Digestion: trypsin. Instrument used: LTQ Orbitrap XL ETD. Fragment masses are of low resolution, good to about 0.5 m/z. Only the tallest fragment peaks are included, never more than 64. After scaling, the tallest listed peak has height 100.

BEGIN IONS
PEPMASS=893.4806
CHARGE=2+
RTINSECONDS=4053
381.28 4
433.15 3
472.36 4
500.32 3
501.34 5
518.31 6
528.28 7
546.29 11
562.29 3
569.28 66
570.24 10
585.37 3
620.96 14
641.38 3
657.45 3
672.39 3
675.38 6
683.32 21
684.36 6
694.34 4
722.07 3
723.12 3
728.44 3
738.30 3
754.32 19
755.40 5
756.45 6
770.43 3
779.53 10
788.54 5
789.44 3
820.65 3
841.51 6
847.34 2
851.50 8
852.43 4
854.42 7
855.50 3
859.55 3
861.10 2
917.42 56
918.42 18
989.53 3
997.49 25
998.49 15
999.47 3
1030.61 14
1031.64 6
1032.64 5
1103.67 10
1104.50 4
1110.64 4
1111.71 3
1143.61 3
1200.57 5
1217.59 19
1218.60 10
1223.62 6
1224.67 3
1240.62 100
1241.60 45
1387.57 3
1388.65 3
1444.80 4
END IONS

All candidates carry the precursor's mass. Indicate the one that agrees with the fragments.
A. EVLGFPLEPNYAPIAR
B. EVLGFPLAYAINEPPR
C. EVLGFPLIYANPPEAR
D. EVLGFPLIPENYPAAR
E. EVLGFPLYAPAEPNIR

Select C (EVLGFPLIYANPPEAR). Matched b and y ions stand at 11 for A, 11 for B, 19 for C, 13 for D and 11 for E.

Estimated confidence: high, 99%
Annotation:
mz,ion
472.36,y4
569.28,y5
683.32,y6
754.32,y7
917.42,y8
1030.61,y9
1143.61,y10
1240.62,y11
620.96,y11^2+
694.34,y12^2+
1444.80,y13
779.53,y14^2+
546.29,b5
756.45,b7
1103.67,b10
1217.59,b11
1223.62,y11-17
381.28,b4-18
528.28,b5-18
738.30,b7-18
851.50,b8-18
1200.57,b11-17
518.31,a5
728.44,a7
841.51,a8
570.24,y5 M+1
684.36,y6 M+1
755.40,y7 M+1
852.43,b8-18 M+1
918.42,y8 M+1
1031.64,y9 M+1
1104.50,b10 M+1
1218.60,b11 M+1
1224.67,y11-17 M+1
1241.60,y11 M+1